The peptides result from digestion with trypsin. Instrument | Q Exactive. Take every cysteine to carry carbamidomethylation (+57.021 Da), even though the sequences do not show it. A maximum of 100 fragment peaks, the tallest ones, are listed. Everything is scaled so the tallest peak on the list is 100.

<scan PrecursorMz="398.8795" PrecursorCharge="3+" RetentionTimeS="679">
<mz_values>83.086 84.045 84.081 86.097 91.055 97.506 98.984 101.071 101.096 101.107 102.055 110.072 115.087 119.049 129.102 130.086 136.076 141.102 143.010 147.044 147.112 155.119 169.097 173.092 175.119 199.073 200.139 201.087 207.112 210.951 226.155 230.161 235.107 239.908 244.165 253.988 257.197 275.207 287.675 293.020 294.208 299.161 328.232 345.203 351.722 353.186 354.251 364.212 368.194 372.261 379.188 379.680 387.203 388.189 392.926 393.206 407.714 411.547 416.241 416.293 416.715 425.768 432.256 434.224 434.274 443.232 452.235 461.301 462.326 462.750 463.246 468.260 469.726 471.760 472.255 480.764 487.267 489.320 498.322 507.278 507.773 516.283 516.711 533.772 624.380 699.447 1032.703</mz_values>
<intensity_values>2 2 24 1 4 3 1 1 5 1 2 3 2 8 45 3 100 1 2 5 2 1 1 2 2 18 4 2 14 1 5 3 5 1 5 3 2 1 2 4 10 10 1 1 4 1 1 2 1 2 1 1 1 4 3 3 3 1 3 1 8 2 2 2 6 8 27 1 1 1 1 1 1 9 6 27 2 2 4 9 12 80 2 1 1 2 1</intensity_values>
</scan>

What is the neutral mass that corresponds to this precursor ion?
Take the m/z, subtract 1.00728, multiply what remains by 3, and you get 1193.617 Da.

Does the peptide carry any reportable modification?
The answer is no.

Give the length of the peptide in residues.
Number of residues: 9.

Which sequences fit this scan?
YAEEDRRKK
Confidence: 0.99
Close rivals: n/a

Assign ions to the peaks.
84.045 (immonium E-H2O) | 84.081 (immonium K-NH3) | 101.107 (immonium K) | 102.055 (immonium E) | 129.102 (y1-H2O) | 130.086 (y1-NH3) | 136.076 (immonium Y) | 147.112 (y1) | 173.092 (internal AE-CO) | 201.087 (internal AE) | 207.112 (a2) | 235.107 (b2) | 257.197 (y2-H2O) | 275.207 (y2) | 294.208 (y4++) | 351.722 (y5++) | 393.206 (p-NH3+++) | 416.241 (y6++) | 471.760 (y7-H2O++) | 472.255 (y7-NH3++) | 480.764 (y7++) | 507.278 (y8-H2O++) | 507.773 (y8-NH3++) | 516.283 (y8++)
Further peaks fit a co-eluting peptide: AKKPAGAAKKPK [z=3] - 200.139 (b2) | 244.165 (y2) | 328.232 (b3) | 372.261 (y3) | 624.380 (b7) | 699.447 (y7)